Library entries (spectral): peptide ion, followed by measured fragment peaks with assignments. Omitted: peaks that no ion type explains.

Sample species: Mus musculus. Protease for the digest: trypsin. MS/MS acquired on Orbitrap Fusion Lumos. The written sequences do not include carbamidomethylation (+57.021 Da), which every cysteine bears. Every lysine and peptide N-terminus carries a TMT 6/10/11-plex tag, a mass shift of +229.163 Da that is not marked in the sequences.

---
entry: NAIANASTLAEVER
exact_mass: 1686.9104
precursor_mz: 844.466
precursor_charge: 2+
mz: [158.093, 175.119, 186.088, 201.087, 229.119, 230.171, 287.136, 304.162, 316.219, 344.214, 386.205, 387.256, 403.231, 415.251, 500.341, 528.336, 599.373, 603.311, 713.416, 716.396, 784.454, 835.954, 853.474, 871.485, 904.477, 954.523, 972.533, 975.511, 1089.556, 1160.593, 1273.678, 1344.715]
ab: [0.11, 0.63, 0.07, 0.05, 0.05, 1.00, 0.07, 0.06, 0.15, 0.50, 0.05, 0.30, 0.15, 0.60, 0.11, 0.34, 0.18, 0.06, 0.21, 0.05, 0.13, 0.05, 0.05, 0.08, 0.10, 0.12, 0.08, 0.08, 0.11, 0.23, 0.09, 0.08]
label: ["y(1)-NH3+", "y(1)+", "internal AN", "internal AE", "internal EV", "intact tag", "y(2)-NH3+", "y(2)+", "a(1)+", "b(1)+", "y(3)-NH3+", "a(2)+", "y(3)+", "b(2)+", "a(3)+", "b(3)+", "b(4)+", "y(5)+", "b(5)+", "y(6)+", "b(6)+", "precursor-NH3++", "b(7)-H2O+", "b(7)+", "y(8)+", "b(8)-H2O+", "b(8)+", "y(9)+", "y(10)+", "y(11)+", "y(12)+", "y(13)+"]
Confidence in the match: 99%

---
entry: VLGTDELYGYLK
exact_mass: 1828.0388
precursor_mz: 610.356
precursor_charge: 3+
mz: [136.076, 193.098, 221.093, 230.171, 245.077, 301.245, 329.239, 359.250, 376.277, 442.323, 489.361, 499.345, 572.396, 600.394, 652.424, 709.446, 715.420, 816.468, 844.463, 872.509, 929.552, 957.546, 1177.631]
ab: [1.00, 0.06, 0.05, 0.40, 0.06, 0.07, 0.18, 0.02, 0.62, 0.14, 0.40, 0.07, 0.02, 0.07, 0.10, 0.32, 0.46, 0.14, 0.61, 0.08, 0.06, 0.17, 0.03]
label: ["immonium Y", "internal YG-CO", "internal YG", "intact tag", "internal DE", "a(1)+", "b(1)+", "y(1)-NH3+", "y(1)+", "b(2)+", "y(2)+", "b(3)+", "a(4)+", "b(4)+", "y(3)+", "y(4)+", "b(5)+", "a(6)+", "b(6)+", "y(5)+", "a(7)+", "b(7)+", "b(9)+"]
Confidence in the match: 99%

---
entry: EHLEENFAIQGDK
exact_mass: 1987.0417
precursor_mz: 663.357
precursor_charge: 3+
mz: [120.081, 230.171, 243.134, 248.640, 305.182, 329.690, 331.219, 359.213, 369.703, 376.276, 434.225, 468.277, 482.241, 482.735, 491.246, 491.303, 496.272, 548.325, 564.780, 565.282, 581.361, 609.356, 658.372, 659.357, 676.383, 738.399, 789.467, 860.504, 867.441, 981.484, 1100.555, 1128.554, 1129.555, 1199.588]
ab: [0.35, 0.77, 0.07, 0.10, 0.18, 0.11, 0.06, 0.27, 0.57, 1.00, 0.48, 0.11, 0.12, 0.10, 0.72, 0.15, 0.88, 0.60, 0.19, 0.19, 0.08, 0.34, 0.08, 0.25, 0.44, 0.27, 0.18, 0.07, 0.20, 0.24, 0.08, 0.07, 0.08, 0.05]
label: ["immonium F", "intact tag", "internal LE", "b(2)++", "b(3)++", "y(4)-H2O++", "a(1)+", "b(1)+", "b(4)++", "y(1)+", "b(5)++", "a(2)+", "b(6)-H2O++", "b(6)-NH3++", "b(6)++", "y(2)+", "b(2)+", "y(3)+", "b(7)++", "b(7)++ iso1", "a(3)+", "b(3)+", "y(4)-H2O+", "y(4)-NH3+", "y(4)+", "b(4)+", "y(5)+", "y(6)+", "b(5)+", "b(6)+", "a(7)+", "b(7)+", "b(7)+ iso1", "b(8)+"]
Confidence in the match: 99%

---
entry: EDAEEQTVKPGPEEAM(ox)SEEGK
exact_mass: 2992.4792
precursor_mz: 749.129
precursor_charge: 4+
mz: [230.170, 376.276, 381.178, 433.297, 474.240, 544.330, 545.277, 562.341, 674.319, 691.381, 744.902, 745.403, 778.414, 1014.458, 1032.470, 1131.536]
ab: [1.00, 0.36, 0.13, 0.67, 0.31, 0.18, 0.19, 0.38, 0.28, 0.11, 0.56, 0.61, 0.31, 0.14, 0.17, 0.13]
label: ["intact tag", "y(1)+", "internal PGPE", "y(2)+", "b(2)+", "y(3)-H2O+", "b(3)+", "y(3)+", "b(4)+", "y(4)+", "b(9)++", "b(9)++ iso1", "y(5)+", "b(7)-H2O+", "b(7)+", "b(8)+"]
Confidence in the match: 99%